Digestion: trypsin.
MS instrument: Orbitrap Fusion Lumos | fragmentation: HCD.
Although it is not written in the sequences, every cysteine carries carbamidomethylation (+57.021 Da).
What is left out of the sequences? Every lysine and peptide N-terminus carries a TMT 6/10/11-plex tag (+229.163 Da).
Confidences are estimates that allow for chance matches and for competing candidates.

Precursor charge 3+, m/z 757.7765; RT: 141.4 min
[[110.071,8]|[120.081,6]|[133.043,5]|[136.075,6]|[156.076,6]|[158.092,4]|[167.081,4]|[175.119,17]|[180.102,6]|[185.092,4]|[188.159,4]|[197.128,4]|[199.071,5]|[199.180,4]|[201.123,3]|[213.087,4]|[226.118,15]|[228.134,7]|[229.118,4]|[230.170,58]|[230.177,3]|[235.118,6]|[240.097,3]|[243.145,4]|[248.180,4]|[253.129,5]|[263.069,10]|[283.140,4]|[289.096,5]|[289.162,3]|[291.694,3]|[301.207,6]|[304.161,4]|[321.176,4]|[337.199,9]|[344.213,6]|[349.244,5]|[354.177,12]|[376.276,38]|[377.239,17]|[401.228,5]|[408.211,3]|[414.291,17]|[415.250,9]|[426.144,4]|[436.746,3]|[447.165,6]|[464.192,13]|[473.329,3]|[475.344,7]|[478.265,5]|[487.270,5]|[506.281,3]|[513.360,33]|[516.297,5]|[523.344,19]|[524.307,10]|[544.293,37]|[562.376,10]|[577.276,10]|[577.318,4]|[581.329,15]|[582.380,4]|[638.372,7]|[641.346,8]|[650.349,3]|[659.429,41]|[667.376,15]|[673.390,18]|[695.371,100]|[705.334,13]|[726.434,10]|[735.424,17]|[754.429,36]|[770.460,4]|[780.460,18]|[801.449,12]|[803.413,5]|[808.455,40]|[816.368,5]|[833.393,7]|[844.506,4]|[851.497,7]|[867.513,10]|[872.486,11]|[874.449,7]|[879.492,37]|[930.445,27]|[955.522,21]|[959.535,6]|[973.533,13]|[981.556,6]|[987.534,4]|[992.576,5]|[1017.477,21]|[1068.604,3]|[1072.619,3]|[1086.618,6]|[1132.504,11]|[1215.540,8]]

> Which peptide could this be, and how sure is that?
AIVCQATLIIDGQPSVK
Confidence in the match: confident, 99%

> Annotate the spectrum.
133.043 = immonium C(cam) | 230.170 = whole tag | 283.140 = int(GQP) | 301.207 = b1 | 376.276 = y1 | 414.291 = b2 | 475.344 = y2 | 513.360 = b3 | 562.376 = y3 | 659.429 = y4 | 673.390 = b4 | 770.460 = y5-NH3 | 801.449 = b5 | 844.506 = y6 | 872.486 = b6 | 955.522 = b7-H2O | 959.535 = y7 | 973.533 = b7 | 1068.604 = b8-H2O | 1072.619 = y8 | 1086.618 = b8
Likely also present: FFGNLAIM[Oxidation]DSPQQICER (3+), giving 175.119 = y1 | 304.161 = y2 | 464.192 = y3 | 524.307 = b2 | 577.276 = y4 | 581.329 = b3 | 695.371 = b4 | 705.334 = y5 | 808.455 = b5 | 833.393 = y6 | 879.492 = b6 | 930.445 = y7 | 992.576 = b7 | 1017.477 = y8 | 1132.504 = y9